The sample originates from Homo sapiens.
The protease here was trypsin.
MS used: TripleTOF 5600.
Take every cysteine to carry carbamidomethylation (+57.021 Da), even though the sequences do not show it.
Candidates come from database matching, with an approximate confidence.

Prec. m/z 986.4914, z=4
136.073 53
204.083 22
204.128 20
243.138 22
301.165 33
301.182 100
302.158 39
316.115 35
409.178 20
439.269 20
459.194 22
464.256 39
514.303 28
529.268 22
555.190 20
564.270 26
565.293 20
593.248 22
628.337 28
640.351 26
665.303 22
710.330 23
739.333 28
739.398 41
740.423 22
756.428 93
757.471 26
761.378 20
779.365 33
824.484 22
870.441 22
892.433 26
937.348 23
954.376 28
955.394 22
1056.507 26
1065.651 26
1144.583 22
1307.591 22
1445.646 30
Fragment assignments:
y3	301.18
y4	464.26
y7	779.37
y8	892.43
y12	1445.65
b7	756.43
b10	1065.65
b6-NH3	640.35
internal-DEA	316.12
internal-PFGLV	514.30
imm(Y)	136.07
Putative peptide: KNPFGLVPVLENSQGQLIYESAITCEYLDEAYPGK, 60%
Precursor neutral mass: 3941.936 Da